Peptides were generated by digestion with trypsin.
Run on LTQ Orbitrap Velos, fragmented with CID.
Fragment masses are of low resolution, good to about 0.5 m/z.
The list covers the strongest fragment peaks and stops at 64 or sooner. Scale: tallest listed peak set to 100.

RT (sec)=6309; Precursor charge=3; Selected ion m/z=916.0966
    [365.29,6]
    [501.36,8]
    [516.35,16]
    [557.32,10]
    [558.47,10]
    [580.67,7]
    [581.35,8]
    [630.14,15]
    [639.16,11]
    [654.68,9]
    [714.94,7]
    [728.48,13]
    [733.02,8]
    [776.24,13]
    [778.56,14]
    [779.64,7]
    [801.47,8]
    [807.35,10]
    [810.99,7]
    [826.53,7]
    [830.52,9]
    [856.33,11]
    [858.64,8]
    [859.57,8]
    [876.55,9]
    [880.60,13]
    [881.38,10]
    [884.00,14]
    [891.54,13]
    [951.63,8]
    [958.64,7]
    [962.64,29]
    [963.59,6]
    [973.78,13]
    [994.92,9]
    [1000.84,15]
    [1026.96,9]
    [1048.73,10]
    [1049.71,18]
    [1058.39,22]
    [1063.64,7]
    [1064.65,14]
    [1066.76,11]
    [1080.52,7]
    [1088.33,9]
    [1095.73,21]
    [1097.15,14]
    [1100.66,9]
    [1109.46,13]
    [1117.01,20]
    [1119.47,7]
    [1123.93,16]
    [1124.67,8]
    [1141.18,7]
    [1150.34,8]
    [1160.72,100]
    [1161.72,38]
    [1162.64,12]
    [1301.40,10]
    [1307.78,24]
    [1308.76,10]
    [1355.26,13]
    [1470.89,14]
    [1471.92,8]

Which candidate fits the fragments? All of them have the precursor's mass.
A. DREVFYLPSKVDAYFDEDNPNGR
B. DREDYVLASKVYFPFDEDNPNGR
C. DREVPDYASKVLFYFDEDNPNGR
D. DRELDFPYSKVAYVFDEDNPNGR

B. For the b and y ions, the match counts are 6 for A, 16 for B, 8 for C and 11 for D.

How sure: confident
Explained peaks: 516.35: b4, 630.14: b11-H2O++, 639.16: b11++, 654.68: y11++, 778.56: b6, 779.64: b6 isotope, 801.47: y7, 891.54: b7, 962.64: b8, 963.59: b8 isotope, 973.78: b16++, 1049.71: b9, 1063.64: y9, 1095.73: b18++, 1160.72: y10, 1161.72: y10 isotope, 1307.78: y11, 1308.76: y11 isotope, 1470.89: y12, 1471.92: y12 isotope